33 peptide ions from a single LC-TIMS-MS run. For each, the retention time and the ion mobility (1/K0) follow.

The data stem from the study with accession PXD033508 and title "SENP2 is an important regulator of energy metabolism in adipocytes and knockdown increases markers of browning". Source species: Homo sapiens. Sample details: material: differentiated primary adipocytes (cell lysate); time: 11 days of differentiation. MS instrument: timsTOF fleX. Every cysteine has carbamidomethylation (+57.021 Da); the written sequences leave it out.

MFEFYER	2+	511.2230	37.6	0.830
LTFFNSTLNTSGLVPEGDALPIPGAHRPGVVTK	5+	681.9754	61.5	0.937
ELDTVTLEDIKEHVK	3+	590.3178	37.9	0.842
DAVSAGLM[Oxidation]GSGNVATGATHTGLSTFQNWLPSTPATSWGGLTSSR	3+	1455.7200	73.5	1.177
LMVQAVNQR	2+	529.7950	9.7	0.843
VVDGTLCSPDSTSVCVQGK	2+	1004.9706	19.4	1.122
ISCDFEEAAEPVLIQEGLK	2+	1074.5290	56.6	1.177
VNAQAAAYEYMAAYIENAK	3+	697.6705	72.9	0.921
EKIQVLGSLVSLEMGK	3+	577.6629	57.1	0.871
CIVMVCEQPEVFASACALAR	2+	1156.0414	56.6	1.237
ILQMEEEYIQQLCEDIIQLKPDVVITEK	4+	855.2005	80.0	1.019
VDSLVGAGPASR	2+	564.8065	11.2	0.854
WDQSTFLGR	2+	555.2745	30.7	0.849
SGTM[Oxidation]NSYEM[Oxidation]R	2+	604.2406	4.6	0.855
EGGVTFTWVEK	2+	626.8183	41.5	0.907
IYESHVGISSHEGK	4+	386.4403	5.8	0.724
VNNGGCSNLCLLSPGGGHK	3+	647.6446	21.7	0.889
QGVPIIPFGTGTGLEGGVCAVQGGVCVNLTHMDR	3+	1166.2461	67.9	1.284
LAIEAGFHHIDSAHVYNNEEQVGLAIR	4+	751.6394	39.5	0.989
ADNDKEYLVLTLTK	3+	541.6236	41.0	0.741
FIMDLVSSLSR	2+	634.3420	65.1	0.906
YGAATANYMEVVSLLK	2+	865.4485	69.9	1.097
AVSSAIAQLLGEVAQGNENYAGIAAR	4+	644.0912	79.6	0.882
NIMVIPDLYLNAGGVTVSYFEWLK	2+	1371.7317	80.6	1.361
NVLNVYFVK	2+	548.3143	45.1	0.855
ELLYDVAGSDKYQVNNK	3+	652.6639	29.2	0.848
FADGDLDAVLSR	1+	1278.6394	43.6	1.540
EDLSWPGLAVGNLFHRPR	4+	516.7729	61.8	0.821
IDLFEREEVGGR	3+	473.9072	29.6	0.778
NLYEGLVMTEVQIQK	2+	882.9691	56.8	1.091
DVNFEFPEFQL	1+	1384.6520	80.3	1.547
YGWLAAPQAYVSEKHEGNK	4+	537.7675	32.5	0.811
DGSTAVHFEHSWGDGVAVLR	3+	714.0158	40.5	0.922